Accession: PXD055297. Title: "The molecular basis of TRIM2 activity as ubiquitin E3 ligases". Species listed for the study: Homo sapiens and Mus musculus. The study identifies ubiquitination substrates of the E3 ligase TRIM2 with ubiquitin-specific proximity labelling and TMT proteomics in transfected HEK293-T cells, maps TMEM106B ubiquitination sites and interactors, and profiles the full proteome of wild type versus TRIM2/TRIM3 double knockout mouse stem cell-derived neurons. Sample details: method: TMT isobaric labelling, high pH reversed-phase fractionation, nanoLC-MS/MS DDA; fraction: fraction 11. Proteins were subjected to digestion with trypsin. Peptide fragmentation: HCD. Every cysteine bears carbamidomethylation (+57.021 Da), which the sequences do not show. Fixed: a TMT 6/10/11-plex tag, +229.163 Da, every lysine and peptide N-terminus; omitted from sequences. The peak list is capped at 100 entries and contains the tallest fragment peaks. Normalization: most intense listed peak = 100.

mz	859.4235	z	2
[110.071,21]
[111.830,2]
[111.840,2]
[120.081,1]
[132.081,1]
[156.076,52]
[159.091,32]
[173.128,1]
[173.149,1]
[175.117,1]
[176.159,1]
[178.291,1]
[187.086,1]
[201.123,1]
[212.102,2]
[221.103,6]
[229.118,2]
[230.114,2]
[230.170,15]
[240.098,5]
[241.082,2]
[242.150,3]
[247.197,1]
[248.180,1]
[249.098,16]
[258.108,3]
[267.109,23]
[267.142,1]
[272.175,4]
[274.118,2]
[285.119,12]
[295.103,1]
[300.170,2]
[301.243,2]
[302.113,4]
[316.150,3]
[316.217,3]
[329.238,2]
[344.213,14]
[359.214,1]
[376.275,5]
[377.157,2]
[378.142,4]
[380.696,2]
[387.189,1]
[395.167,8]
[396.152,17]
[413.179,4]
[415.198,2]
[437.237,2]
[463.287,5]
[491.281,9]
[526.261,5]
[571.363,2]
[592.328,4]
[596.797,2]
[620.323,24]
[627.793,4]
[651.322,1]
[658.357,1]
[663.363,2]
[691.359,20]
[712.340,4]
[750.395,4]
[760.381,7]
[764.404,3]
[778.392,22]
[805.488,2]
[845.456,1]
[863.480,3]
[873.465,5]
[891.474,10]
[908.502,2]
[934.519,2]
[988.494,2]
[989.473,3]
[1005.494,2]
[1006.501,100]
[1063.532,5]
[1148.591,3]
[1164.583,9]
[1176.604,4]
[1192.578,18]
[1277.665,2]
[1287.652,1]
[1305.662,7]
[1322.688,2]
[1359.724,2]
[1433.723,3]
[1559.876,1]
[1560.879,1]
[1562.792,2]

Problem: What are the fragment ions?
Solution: y1 +H = 156.076 | y2 +E = 285.119 | y3 +Q = 413.179 | y4 +L = 526.261 | y5 +W = 712.340 | b1 +N = 344.213 | b2 +F = 491.281 | b3 +E = 620.323 | b4 +A = 691.359 | b5 +S = 778.392 | b6 +L = 891.474 | b7 +D = 1006.501 | b8 +W = 1192.578 | b9 +L = 1305.662 | b10 +Q = 1433.723 | y2-H2O = 267.109 | y3-H2O = 395.167 | y3-NH3 = 396.152 | b5-H2O = 760.381 | b6-H2O = 873.465 | b7-H2O = 988.494 | b7-NH3 = 989.473 | b9-H2O = 1287.652 | a1 = 316.217 | a2 = 463.287 | a3 = 592.328 | a4 = 663.363 | a5 = 750.395 | a6 = 863.480 | a8 = 1164.583 | a9 = 1277.665 | int SL-CO = 173.128 | int SL = 201.123 | int LD = 229.118 | int QE-CO = 230.114 | int QE-H2O = 240.098 | int LQ = 242.150 | int QE = 258.108 | int WL-CO = 272.175 | int DW-CO = 274.118 | int WL = 300.170 | int DW = 302.113 | int SLD = 316.150 | int ASLD = 387.189 | int LDW = 415.198 | Imm-H = 110.071 | Imm-F = 120.081 | Imm-W = 159.091 | cleaved tag = 230.170

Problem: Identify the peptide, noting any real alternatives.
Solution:
1. NFEASLDWLQEH | confident

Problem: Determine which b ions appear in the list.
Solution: b1, b2, b3, b4, b5, b6, b7, b8, b9 and b10.